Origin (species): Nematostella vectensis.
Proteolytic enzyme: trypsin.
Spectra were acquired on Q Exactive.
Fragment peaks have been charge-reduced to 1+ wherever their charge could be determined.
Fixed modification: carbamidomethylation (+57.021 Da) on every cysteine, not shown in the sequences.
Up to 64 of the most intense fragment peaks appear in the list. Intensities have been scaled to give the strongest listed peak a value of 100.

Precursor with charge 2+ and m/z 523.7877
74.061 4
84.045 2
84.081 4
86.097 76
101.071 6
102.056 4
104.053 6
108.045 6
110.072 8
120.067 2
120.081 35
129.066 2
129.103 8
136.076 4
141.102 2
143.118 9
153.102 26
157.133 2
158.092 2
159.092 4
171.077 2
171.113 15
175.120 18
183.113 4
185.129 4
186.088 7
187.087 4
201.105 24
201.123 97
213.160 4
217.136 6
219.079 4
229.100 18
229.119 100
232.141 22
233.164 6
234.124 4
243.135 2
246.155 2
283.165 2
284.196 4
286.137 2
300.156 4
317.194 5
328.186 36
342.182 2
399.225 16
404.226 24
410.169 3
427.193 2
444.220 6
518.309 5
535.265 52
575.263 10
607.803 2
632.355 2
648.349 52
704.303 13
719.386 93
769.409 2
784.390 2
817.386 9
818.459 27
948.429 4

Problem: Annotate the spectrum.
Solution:
- 86.10: imm. L/I
- 104.05: imm. M
- 143.12: int VA-CO
- 157.13: int AL-CO
- 158.09: y(1)-NH3
- 171.11: int VA
- 175.12: y(1)
- 185.13: int AL
- 201.12: a(2)
- 213.16: int LV
- 219.08: int MS
- 229.12: b(2)
- 246.16: y(2)
- 284.20: int LVA
- 317.19: y(3)
- 328.19: b(3)
- 399.23: b(4)
- 404.23: y(4)
- 535.27: y(5)
- 648.35: y(6)
- 719.39: y(7)
- 818.46: y(8)

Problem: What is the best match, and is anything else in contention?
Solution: DLVALMSAAR
Certainty: high, 99%
Other contenders: n/a